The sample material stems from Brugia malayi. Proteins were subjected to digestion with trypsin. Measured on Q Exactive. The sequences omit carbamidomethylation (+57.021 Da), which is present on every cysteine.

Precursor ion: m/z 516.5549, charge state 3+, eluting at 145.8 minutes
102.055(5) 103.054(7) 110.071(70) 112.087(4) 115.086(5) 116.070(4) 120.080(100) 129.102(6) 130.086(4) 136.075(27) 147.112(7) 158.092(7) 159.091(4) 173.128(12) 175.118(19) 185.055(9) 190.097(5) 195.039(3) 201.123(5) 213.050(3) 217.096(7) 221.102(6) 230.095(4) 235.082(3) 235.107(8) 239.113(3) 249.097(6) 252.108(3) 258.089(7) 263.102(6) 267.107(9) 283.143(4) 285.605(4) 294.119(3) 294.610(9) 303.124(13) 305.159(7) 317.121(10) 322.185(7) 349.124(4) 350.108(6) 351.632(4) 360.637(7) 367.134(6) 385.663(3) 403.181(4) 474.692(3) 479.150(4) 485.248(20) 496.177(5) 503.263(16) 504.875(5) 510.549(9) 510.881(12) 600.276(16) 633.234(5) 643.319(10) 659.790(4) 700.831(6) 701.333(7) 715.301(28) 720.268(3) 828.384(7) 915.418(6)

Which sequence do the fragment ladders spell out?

With m/z 516.5549 and charge 3+, the precursor has a neutral mass of 1546.643 Da.

Beginning at water plus a proton (19.018), read the y ions from the C-terminus:
y1 175.118: +156.100 = R
y2 322.185: +147.067 = F
y3 485.248: +163.063 = Y
y4 600.276: +115.028 = D
y5 715.301: +115.025 = D
y6 828.384: +113.083 = L/I
y7 915.418: +87.034 = S
Intact peptide (MH+) less the final y ion: 632.23 = an unread stretch

The b-ion series, read from the N-terminus, with a start of 1.007 (one proton):
b ion 367.134: +366.127 = an unread stretch
b ion 496.177: +129.043 = E
b ion 633.234: +137.057 = H
b ion 720.268: +87.034 = S

From these steps alone: [366.127 Da]EHSLDDYFR. Read L as L or I.

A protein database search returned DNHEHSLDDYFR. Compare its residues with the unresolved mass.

Gap 366.127 -> DNH (366.129)
Whole peptide: calculated 1546.644 Da, measured 1546.643.

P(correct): 0.99
Labelled peaks: 102.06 [imm E], 110.07 [imm H], 112.09 [imm R-NH3], 120.08 [imm F], 136.08 [imm Y], 158.09 [y1-NH3], 173.13 [internal SL-CO], 175.12 [y1], 201.12 [internal SL], 213.05 [b2-NH3], 239.11 [internal HE-CO], 249.10 [internal HE-H2O], 252.11 [internal NH], 267.11 [internal HE], 305.16 [y2-NH3], 317.12 [b5(2+)], 322.19 [y2], 349.12 [b3-H2O], 350.11 [b3-NH3], 351.63 [b6-H2O(2+)], 360.64 [b6(2+)], 367.13 [b3], 474.69 [b8(2+)], 479.15 [b4-NH3], 485.25 [y3], 496.18 [b4], 510.55 [precursor-H2O(3+)], 510.88 [precursor-NH3(3+)], 600.28 [y4], 633.23 [b5], 659.79 [y10(2+)], 715.30 [y5], 720.27 [b6], 828.38 [y6], 915.42 [y7]